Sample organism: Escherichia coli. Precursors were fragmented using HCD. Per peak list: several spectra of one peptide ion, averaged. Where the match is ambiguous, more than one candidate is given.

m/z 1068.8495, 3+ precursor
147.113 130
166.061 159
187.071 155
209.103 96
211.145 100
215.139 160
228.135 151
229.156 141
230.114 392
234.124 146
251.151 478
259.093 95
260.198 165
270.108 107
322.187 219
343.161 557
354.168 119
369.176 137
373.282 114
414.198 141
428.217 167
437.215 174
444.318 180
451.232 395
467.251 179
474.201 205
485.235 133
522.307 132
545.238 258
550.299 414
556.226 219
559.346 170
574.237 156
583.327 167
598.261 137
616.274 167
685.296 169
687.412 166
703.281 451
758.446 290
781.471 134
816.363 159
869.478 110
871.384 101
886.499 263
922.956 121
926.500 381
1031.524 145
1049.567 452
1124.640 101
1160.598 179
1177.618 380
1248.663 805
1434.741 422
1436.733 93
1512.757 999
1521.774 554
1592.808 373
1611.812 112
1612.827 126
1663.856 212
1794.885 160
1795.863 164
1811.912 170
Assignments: y1 +K at 147.113, y2 +I at 260.198, y3 +L at 373.282, y4 +A at 444.318, y5 +D at 559.346, y6 +Q at 687.412, y7 +A at 758.446, y8 +Q at 886.499, y9 +Y at 1049.567, y10 +Q at 1177.618, y11 +A at 1248.663, y12 +W at 1434.741, y13 +S at 1521.774, y14 +A at 1592.808, y15 +A at 1663.856, y16 +M at 1794.885, y8-NH3 at 869.478, y10-NH3 at 1160.598, int AGV at 228.135, int AAS at 230.114, int DAGV at 343.161, int QDAL at 428.217, y16 iso1 at 1795.863
Assignment: VM[+15.9949]IGYSDSAKDAGVMAASWAQYQAQDALIK [fair]; else VMIGYSDSAKDAGVM[+15.9949]AASWAQYQAQDALIK [speculative]
Localization is not certain.
From protein: Phosphoenolpyruvate carboxylase (ppc, P00864)
Protein positions: 537-566
Organism: Escherichia coli